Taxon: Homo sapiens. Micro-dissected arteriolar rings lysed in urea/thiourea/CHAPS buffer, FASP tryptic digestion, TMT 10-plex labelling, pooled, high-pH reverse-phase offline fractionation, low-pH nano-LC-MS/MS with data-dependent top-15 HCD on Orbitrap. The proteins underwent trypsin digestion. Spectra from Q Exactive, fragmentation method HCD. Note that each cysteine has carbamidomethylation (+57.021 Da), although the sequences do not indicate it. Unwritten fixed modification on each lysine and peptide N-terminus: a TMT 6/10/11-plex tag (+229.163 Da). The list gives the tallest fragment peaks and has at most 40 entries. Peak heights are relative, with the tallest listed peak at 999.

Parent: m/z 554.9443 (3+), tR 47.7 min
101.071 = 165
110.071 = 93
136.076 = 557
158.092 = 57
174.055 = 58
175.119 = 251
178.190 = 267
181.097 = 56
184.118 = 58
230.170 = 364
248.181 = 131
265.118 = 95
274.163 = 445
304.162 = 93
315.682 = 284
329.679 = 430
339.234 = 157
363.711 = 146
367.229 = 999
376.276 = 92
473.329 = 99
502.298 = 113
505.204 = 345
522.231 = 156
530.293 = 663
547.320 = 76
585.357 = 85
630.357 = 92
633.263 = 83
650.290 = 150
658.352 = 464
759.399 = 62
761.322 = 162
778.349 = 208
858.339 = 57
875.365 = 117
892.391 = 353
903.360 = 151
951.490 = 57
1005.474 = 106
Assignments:
y1 +R: 175.119
y2 +E: 304.162
y3 +W(diox): 522.231
y4 +Q: 650.290
y5 +Q: 778.349
y6 +N: 892.391
y7 +I: 1005.474
b1 +H: 367.229
b1++: 184.118
b2 +Y: 530.293
b3 +Q: 658.352
b3++: 329.679
y1-NH3: 158.092
y3-NH3: 505.204
y4-NH3: 633.263
y5-NH3: 761.322
y6-NH3: 875.365
a1: 339.234
a2: 502.298
a3: 630.357
imm. Q: 101.071
imm. H: 110.071
imm. Y: 136.076
intact tag: 230.170
Ranking:
1. HYQINQQW(diox)ER, high, 90%
Explained intensity: 74%
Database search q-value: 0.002
From protein: Fibronectin (FN1, P02751)
Neutral mass: 1661.811 Da
Residues whose order the peaks leave open: none